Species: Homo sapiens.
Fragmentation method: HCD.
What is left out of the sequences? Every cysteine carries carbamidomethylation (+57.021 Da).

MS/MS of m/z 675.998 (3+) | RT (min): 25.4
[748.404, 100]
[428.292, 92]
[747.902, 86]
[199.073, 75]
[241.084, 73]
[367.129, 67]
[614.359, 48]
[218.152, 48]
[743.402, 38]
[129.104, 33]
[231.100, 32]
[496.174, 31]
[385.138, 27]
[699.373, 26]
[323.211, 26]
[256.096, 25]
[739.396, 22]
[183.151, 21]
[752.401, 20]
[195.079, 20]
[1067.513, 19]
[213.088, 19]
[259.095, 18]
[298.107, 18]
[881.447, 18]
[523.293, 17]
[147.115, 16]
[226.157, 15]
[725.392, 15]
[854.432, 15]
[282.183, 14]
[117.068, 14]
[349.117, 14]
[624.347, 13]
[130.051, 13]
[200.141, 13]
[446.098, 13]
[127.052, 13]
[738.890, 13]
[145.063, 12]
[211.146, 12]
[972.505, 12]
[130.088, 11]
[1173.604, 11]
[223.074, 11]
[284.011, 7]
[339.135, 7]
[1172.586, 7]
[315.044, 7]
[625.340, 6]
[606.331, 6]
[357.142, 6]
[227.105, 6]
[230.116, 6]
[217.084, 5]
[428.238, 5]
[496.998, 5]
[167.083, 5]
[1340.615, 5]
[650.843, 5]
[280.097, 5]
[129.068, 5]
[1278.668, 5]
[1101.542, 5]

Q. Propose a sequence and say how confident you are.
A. EEGSEPPKAETQEGEPIAK
Conf.: confident, 99%

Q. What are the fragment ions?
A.
117.068 int(GS-CO)
127.052 int(GS-H2O)
129.104 y1-H2O
130.088 y1-NH3
145.063 int(GS)
147.115 y1
183.151 int(PI-CO)
199.073 int(SE-H2O)
200.141 y2-H2O
211.146 int(PI)
217.084 int(SE)
218.152 y2
226.157 int(PK)
227.105 int(EP)
230.116 int(TQ)
231.100 a2
241.084 b2-H2O
259.095 b2
282.183 int(PIA)
298.107 b3-H2O
323.211 int(PPK)
385.138 b4-H2O
428.292 y4
523.293 int(PPKAE)
614.359 y6
650.843 y12^2+
699.373 y13^2+
725.392 y7-H2O
738.890 y14-H2O^2+
739.396 y14-NH3^2+
743.402 y7
747.902 y14^2+
748.404 y14^2+ M+1
854.432 y8-NH3
972.505 y9
1101.542 y10
1172.586 y11